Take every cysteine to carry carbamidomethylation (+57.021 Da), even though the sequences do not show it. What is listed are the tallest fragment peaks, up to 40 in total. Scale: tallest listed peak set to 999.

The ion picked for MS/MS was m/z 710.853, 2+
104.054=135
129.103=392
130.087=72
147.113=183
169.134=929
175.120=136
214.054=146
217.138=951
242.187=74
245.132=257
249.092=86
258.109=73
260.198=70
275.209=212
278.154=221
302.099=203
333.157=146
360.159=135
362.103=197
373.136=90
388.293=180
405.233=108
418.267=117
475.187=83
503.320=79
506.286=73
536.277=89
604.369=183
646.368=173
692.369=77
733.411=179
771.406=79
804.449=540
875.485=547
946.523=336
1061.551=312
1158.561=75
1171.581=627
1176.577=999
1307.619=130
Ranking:
  LMDDAAAETDIKK: 0.99
Chemical formula: C59H101N15O23S; Source protein: Oligopeptide-binding protein OppA (oppA2, A0ABY3YZP0); Protein positions: 476-488; Neutral mass: 1419.691 Da; Order taken from the database: none
Peak annotations:
147.11 y1 +K
275.21 y2 +K
388.29 y3 +I
503.32 y4 +D
604.37 y5 +T
733.41 y6 +E
804.45 y7 +A
875.49 y8 +A
946.52 y9 +A
1061.55 y10 +D
1176.58 y11 +D
1307.62 y12 +M
245.13 b2 +LM
360.16 b3 +D
475.19 b4 +D
129.10 y1-H2O
130.09 y1-NH3
1158.56 y11-H2O
217.14 a2
242.19 internal-IK
258.11 internal-DAA
302.10 internal-DDA
362.10 internal-MDD
373.14 internal-DDAA
104.05 M immonium

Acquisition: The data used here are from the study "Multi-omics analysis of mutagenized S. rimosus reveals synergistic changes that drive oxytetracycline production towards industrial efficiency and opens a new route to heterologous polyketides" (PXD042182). Sample source (organism): Streptomyces rimosus subsp. rimosus. Experimental condition: material: cells. Enzyme used for proteolysis: trypsin. The spectra were recorded on Q Exactive HF. These are deconvoluted peaks, so an ion of higher charge, the precursor included, can appear at its 1+ m/z.